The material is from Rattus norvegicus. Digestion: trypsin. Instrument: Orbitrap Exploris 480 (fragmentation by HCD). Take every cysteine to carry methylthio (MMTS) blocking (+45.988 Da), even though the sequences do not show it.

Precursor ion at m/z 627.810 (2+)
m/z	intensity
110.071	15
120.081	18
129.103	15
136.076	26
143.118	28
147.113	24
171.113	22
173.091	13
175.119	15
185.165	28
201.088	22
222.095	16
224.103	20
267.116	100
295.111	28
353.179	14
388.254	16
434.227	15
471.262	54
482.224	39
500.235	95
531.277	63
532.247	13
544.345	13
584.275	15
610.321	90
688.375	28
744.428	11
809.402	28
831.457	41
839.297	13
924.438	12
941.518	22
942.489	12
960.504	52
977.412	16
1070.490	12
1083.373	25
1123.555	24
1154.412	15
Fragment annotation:
147.113	y1 +K
388.254	y3 +IQ
544.345	y5 +GV
744.428	y7 +AE
831.457	y8 +S
960.504	y9 +E
1123.555	y10 +Y
295.111	b2 +MY
129.103	y1-H2O
942.489	y9-H2O
267.116	a2
136.076	imm Y
First choice: MYESAEGVIQK (prob. 99%)
Modified residues: none; Elemental formula: C54H87N13O19S; Monoisotopic mass: 1253.5962 Da; Matched intensity: 32%; Cleavages seen: 7 of 10; From protein: GTPase IMAP family member 4 (Gimap4, Q8K3K9); Species: Rattus norvegicus; Observed mass: 1253.605 Da; Order not fixed by the main ion series: A5-E6, G7-V8, I9-Q10